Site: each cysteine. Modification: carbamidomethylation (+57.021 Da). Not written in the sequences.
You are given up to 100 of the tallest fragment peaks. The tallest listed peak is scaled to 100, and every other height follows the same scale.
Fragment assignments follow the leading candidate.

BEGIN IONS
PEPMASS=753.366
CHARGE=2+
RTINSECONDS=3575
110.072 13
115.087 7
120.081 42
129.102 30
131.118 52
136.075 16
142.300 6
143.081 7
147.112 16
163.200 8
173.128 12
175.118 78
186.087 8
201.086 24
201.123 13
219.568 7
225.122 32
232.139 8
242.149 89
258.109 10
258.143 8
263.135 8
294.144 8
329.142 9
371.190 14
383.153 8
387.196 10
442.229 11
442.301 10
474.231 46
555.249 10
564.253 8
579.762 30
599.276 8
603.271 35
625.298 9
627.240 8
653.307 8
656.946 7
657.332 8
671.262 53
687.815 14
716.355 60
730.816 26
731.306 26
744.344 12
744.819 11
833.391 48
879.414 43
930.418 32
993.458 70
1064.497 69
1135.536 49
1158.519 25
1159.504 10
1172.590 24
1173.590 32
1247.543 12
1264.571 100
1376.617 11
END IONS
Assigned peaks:
mz,ion
175.118,y1 +R
387.196,y3 +PD
474.231,y4 +S
603.271,y5 +E
716.355,y6 +I
879.414,y7 +Y
993.458,y8 +N
1064.497,y9 +A
1135.536,y10 +A
1264.571,y11 +E
242.149,b2 +LQ
371.190,b3 +E
442.229,b4 +A
1247.543,y11-NH3
687.815,y12-H2O++
225.122,b2-NH3
115.087,int. AA-CO
143.081,int. AA
186.087,int. AN
201.086,int. EA
258.109,int. QE
329.142,int. QEA
136.075,Y immonium
Best candidate: LQEAANYIESPDR
Assignment confidence: very high
Close rivals: none
PTMs: none
Molecular formula: C64H100N18O24
Bond coverage: 10 of 12
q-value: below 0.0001

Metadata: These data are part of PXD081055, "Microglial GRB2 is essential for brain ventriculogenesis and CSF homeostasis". organism=Mus musculus. The sample: material: whole brain; genotype: microglia-specific Grb2 knockout (Cx3cr1-Cre Grb2 fl/fl); health: hydrocephalus. For digestion, trypsin was used. Spectra were recorded on Q Exactive Plus using HCD fragmentation.